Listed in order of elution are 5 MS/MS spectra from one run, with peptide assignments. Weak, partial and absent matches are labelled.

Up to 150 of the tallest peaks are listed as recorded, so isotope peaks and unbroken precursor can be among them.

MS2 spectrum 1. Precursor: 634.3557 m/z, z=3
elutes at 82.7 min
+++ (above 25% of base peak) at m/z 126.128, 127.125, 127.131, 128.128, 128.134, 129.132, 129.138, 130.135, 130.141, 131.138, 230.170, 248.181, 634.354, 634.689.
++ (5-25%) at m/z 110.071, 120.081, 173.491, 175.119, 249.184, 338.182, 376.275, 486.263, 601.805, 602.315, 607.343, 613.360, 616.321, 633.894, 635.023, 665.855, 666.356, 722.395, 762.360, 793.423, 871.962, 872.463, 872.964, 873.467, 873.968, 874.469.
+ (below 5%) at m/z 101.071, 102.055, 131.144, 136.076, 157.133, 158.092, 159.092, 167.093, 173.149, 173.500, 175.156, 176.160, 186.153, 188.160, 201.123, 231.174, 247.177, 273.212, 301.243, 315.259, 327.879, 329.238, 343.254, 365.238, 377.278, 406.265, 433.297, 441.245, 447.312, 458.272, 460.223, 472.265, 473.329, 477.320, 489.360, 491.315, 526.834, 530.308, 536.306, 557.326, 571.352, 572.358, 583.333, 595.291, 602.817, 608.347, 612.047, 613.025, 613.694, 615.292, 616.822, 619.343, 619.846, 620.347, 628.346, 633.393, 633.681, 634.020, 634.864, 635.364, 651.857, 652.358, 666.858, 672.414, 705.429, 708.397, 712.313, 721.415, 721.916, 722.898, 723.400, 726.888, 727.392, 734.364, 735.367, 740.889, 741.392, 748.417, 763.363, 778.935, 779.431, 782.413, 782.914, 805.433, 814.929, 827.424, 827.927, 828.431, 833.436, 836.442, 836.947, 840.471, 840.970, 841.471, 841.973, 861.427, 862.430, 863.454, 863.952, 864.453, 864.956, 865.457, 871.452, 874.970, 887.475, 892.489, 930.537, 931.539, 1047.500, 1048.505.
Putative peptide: (+229.16)-DDN(-17.03)GK(+229.16)PYVLPSVR - weak, 60%
Peak identities: reporter 126.128, reporter 127.125, reporter 127.131, reporter 128.128, reporter 128.134, reporter 129.132, reporter 129.138, reporter 130.135, reporter 130.141, reporter 131.138, reporter 131.144, immonium Y 136.076, y1-NH3 158.092, y1 175.119, cleaved tag 230.170, cleaved tag isotope 231.174, y4-NH3 441.245, y4 458.272, b2 460.223, b5++ 486.263, y5 571.352, y5 isotope 572.358, b7++ 616.321, b7++ isotope 616.822, prec-H2O+++ 628.346, prec+++ 634.354, prec+++ isotope 634.689, prec+++ 2nd isotope 635.023, b8++ 665.855, b8++ isotope 666.356, b8++ 2nd isotope 666.858, y11++ 721.415, y11++ isotope 721.916, b9++ 722.395, b9++ isotope 722.898, b9++ 2nd isotope 723.400, y12++ 778.935, y12++ isotope 779.431, b11-H2O++ 805.433, y8 930.537, y8 isotope 931.539

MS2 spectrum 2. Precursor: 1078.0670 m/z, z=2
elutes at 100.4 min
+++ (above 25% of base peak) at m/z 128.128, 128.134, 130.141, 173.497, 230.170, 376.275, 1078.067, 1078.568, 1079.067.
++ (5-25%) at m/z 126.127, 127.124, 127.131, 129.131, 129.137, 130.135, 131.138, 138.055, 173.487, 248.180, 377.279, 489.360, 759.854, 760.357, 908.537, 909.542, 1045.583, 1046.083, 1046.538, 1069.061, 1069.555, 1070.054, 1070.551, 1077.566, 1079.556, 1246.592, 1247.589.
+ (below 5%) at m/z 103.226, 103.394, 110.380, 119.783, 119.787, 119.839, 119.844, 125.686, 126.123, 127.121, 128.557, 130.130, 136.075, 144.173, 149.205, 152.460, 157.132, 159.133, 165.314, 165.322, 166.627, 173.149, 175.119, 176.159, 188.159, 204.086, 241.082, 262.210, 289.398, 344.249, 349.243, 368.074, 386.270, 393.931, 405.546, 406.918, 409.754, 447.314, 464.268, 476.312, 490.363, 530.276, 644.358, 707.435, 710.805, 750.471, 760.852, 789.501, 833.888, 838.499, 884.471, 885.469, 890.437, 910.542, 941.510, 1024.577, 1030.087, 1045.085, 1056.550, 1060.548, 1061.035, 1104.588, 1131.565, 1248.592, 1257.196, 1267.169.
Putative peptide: (+229.16)-REEMNLEDSANFIK(+229.16) as its M+1 isotope - very strong, 99%
Chemical formula: C87[13C]8H154N22[15N]2O30S
Monoisotopic mass: 2153.1192 Da
Order taken from the database: M4-E7, S9-A10
Peak identities: reporter 126.123, reporter 126.127, reporter 127.121, reporter 127.124, reporter 127.131, reporter 128.128, reporter 128.134, reporter 129.131, reporter 129.137, reporter 130.130, reporter 130.135, reporter 130.141, reporter 131.138, cleaved tag 230.170, y1 376.275, y1 isotope 377.279, b1 386.270, y2 489.360, y2 isotope 490.363, b3 644.358, y4 750.471, b11++ 759.854, b11++ isotope 760.357, b11++ 2nd isotope 760.852, y6 908.537, y6 isotope 909.542, y6 2nd isotope 910.542, prec-NH3++ 1069.061, prec-NH3++ isotope 1069.555, prec-NH3++ 2nd isotope 1070.054, prec-NH3++ 3rd isotope 1070.551, prec++ 1077.566, prec++ isotope 1078.067, prec++ 2nd isotope 1078.568, prec++ 3rd isotope 1079.067, b7 1131.565, b8 1246.592, b8 isotope 1247.589, b8 2nd isotope 1248.592

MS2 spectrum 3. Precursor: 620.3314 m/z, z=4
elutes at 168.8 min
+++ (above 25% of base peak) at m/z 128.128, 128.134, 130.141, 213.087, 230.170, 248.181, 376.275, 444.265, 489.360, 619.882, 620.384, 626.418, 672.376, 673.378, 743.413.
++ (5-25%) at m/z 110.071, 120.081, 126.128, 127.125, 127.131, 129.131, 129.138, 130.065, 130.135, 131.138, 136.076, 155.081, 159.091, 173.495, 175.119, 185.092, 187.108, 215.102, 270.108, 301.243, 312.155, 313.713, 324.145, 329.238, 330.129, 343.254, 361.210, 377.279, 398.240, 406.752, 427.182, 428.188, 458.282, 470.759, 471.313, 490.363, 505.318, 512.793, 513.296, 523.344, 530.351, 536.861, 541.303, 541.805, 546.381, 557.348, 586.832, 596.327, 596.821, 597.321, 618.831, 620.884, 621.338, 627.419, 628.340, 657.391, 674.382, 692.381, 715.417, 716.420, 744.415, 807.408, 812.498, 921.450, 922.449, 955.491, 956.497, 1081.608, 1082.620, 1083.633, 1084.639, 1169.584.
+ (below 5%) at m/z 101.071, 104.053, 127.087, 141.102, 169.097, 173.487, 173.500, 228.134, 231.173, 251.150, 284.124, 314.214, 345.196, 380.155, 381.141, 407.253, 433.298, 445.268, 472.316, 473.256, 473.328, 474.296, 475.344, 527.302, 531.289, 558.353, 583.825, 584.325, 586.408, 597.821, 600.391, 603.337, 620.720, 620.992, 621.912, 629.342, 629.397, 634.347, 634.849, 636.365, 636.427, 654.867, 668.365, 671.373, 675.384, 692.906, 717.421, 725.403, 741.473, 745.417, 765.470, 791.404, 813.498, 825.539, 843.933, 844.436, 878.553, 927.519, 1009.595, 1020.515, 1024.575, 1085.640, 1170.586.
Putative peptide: (+229.16)-VDIDAPDVDVQGPDWHLK(+229.16) as its M+1 isotope - very strong, 99%
Chemical formula: C106[13C]8H175N25[15N]2O34
Monoisotopic mass: 2476.3004 Da
Order taken from the database: P6-D7, V8-D9, V10-Q11
Peak identities: immonium Q 101.071, immonium H 110.071, reporter 126.128, internal-GP-CO 127.087, reporter 127.125, reporter 127.131, reporter 128.128, reporter 128.134, reporter 129.131, reporter 129.138, reporter 130.135, reporter 130.141, reporter 131.138, internal-AP-CO 141.102, internal-GP 155.081, immonium W 159.091, internal-AP 169.097, internal-PD-CO 185.092, internal-DV-CO 187.108, internal-PD 213.087, internal-DV 215.102, internal-VQ 228.134, cleaved tag 230.170, cleaved tag isotope 231.173, internal-HL 251.150, internal-GPD 270.108, internal-DAP 284.124, a1 301.243, internal-PDV 312.155, y3++ 313.713, y3++ isotope 314.214, internal-WH 324.145, b1 329.238, internal-DVD 330.129, y1 376.275, y1 isotope 377.279, y4-NH3++ 398.240, y4++ 406.752, y4++ isotope 407.253, internal-PDVD 427.182, internal-PDVD isotope 428.188, b2 444.265, b2 isotope 445.268, y2 489.360, y2 isotope 490.363, y6++ 512.793, y6++ isotope 513.296, y7++ 541.303, y7++ isotope 541.805, b3 557.348, b3 isotope 558.353, y8-H2O++ 596.327, y8-NH3++ 596.821, y8-NH3++ isotope 597.321, y8-NH3++ 2nd isotope 597.821, y3 626.418, y3 isotope 627.419, y9++ 654.867, b4 672.376, b4 isotope 673.378, b4 2nd isotope 674.382, b4 3rd isotope 675.384, a5 715.417, a5 isotope 716.420, a5 2nd isotope 717.421, b5-H2O 725.403, b5 743.413, b5 isotope 744.415, b5 2nd isotope 745.417, y4 812.498, y4 isotope 813.498, y5 927.519, b7 955.491, b7 isotope 956.497, y6 1024.575, y7 1081.608, y7 isotope 1082.620, y7 2nd isotope 1083.633, y7 3rd isotope 1084.639, b9 1169.584, b9 isotope 1170.586

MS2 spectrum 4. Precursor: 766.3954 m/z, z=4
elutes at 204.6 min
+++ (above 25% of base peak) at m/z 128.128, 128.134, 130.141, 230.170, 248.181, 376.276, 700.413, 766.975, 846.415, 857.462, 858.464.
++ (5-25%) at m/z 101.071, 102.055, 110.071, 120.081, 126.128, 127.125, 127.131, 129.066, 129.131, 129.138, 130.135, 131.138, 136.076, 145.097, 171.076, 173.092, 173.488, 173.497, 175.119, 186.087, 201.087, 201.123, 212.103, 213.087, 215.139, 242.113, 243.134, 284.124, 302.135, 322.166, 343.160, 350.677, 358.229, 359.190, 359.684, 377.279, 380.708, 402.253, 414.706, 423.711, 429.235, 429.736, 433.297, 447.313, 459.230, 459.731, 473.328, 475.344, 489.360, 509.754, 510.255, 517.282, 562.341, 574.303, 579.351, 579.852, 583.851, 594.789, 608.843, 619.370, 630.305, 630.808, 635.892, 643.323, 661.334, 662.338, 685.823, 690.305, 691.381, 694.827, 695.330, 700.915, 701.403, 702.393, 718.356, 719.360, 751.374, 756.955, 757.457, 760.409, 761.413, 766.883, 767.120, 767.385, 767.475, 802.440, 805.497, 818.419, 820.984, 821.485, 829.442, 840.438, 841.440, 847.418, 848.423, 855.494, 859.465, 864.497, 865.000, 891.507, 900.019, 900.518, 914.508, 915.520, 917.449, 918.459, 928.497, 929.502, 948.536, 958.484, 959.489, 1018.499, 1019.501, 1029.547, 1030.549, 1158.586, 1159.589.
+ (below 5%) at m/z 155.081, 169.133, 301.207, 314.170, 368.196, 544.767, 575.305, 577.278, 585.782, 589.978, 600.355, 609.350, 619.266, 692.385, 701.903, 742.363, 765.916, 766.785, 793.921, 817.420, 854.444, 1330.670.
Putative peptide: (+229.16)-ATN(+0.98)GSGQATSTAELLVTAETAPPNFVQR as its M+1 isotope - strong, 90%
Chemical formula: C128[13C]4H214N35[15N]O47
Monoisotopic mass: 3060.5567 Da
Order taken from the database: S10-V16, T17-A18, P23-Q27
Peak identities: immonium Q 101.071, immonium E 102.055, immonium F 120.081, reporter 126.128, reporter 127.125, reporter 127.131, reporter 128.128, reporter 128.134, reporter 129.131, reporter 129.138, reporter 130.135, reporter 130.141, reporter 131.138, y1 175.119, cleaved tag 230.170, internal-TAE-H2O 284.124, b1 301.207, internal-TAE 302.135, internal-AEL 314.170, y6++ 380.708, b2 402.253, y7++ 429.235, y7++ isotope 429.736, b3 517.282, b4 574.303, b4 isotope 575.305, b5-H2O 643.323, b5 661.334, b5 isotope 662.338, b6 718.356, b6 isotope 719.360, y6 760.409, y6 isotope 761.413, a7 818.419, y7-NH3 840.438, y7-NH3 isotope 841.440, b7 846.415, b7 isotope 847.418, b7 2nd isotope 848.423, y7 857.462, y7 isotope 858.464, y7 2nd isotope 859.465, b8 917.449, b8 isotope 918.459, y8 928.497, y8 isotope 929.502, b9 1018.499, b9 isotope 1019.501, y9 1029.547, y9 isotope 1030.549, y10 1158.586, y10 isotope 1159.589, y12 1330.670

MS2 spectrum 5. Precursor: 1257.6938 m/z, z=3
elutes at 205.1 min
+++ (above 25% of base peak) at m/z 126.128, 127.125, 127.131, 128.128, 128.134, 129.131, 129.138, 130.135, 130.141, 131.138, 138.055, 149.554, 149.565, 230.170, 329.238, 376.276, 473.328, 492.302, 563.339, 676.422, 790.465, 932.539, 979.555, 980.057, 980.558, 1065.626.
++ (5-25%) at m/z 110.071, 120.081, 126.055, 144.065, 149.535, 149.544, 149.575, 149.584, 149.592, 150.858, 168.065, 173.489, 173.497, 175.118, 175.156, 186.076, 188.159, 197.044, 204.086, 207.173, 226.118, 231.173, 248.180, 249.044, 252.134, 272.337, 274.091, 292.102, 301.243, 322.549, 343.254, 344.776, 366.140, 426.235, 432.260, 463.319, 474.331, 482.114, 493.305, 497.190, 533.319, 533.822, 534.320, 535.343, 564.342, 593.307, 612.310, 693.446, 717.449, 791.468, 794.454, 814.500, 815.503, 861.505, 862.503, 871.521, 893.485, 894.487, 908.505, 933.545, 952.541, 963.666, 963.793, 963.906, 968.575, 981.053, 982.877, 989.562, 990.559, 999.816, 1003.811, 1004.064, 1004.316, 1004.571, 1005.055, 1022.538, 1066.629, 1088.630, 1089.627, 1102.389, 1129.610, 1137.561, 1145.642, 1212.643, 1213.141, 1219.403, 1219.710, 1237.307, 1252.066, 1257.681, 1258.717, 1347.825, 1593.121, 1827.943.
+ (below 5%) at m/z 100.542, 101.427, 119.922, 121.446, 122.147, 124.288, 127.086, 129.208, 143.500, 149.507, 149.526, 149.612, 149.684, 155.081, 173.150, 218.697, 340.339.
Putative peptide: (+229.16)-VYAINAAGVGPASLPSDPATARDPIAPPGPPFPK(+229.16) as its M+1 isotope - very strong, 99%
Chemical formula: C168[13C]8H275N41[15N]2O48
Monoisotopic mass: 3769.0609 Da
Order taken from the database: P11-D17, P18-D23, P24-A26, P31-F32
Peak identities: immonium F 120.081, reporter 126.128, internal-GP-CO 127.086, reporter 127.125, reporter 127.131, reporter 128.128, reporter 128.134, reporter 129.131, reporter 129.138, reporter 130.135, reporter 130.141, reporter 131.138, internal-GP 155.081, internal-GPA 226.118, cleaved tag 230.170, cleaved tag isotope 231.173, internal-PPG 252.134, a1 301.243, b1 329.238, y1 376.276, y2 473.328, y2 isotope 474.331, b2 492.302, b2 isotope 493.305, y8++ 533.319, y8++ isotope 533.822, y8++ 2nd isotope 534.320, a3 535.343, b3 563.339, b3 isotope 564.342, internal-PPGPPF 593.307, internal-PATARD 612.310, b4 676.422, y4 717.449, b5 790.465, b5 isotope 791.468, y5 814.500, y5 isotope 815.503, b6 861.505, b6 isotope 862.503, y6 871.521, b7 932.539, b7 isotope 933.545, y7 968.575, y17++ 979.555, y17++ isotope 980.057, y17++ 2nd isotope 980.558, y17++ 3rd isotope 981.053, b8 989.562, b8 isotope 990.559, y8 1065.626, y8 isotope 1066.629, b9 1088.630, b9 isotope 1089.627, b10 1145.642, b23++ 1212.643, b23++ isotope 1213.141

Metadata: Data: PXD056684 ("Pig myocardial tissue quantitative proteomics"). Organism of origin: Sus scrofa domesticus. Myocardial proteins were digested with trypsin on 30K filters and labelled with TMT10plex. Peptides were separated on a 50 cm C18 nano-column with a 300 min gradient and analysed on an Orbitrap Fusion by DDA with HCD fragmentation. Sample details: strain: Large White; material: myocardial tissue. Protein cleavage by trypsin. Which instrument and fragmentation? Orbitrap Fusion and HCD.